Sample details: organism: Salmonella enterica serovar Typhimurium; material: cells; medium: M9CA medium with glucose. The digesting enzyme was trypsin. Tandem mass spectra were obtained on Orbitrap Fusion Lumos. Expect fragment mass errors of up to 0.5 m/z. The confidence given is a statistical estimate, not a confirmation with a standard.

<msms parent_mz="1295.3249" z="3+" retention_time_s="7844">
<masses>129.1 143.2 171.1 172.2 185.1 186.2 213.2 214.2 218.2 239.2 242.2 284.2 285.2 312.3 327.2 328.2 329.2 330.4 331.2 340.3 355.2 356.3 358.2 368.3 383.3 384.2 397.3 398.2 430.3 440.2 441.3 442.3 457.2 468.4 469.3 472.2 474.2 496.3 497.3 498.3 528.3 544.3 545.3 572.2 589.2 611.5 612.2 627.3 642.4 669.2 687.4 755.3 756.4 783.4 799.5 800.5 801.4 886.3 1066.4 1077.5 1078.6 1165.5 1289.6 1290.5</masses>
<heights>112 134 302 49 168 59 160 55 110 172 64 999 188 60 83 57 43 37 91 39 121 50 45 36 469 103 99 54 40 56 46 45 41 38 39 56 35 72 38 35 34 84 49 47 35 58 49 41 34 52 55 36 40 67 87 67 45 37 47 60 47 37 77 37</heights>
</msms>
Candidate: AVIVLDENDNVIFSQLVDEITHEPDYDAALNVLKA via the M+1 peak - 0.85
PTMs: none | Monoisotopic mass: 3881.9575 Da | Bond coverage: 12 of 34 | Residues whose order the peaks leave open: A1-V2, E7-E23, P24-D25, Y26-D27, A28-L30, K34-A35
Peak identities:
- 171.1: b2+
- 218.2: y2+
- 284.2: b3+
- 331.2: y3+
- 355.2: a4+
- 383.3: b4+
- 384.2: b4+ 13C
- 430.3: y4+
- 496.3: b5+
- 544.3: y5+
- 611.5: b6+
- 799.5: y8+
- 1077.5: y10+
- 1078.6: y10+ 13C
- 1289.6: y12+
- 1290.5: y12+ 13C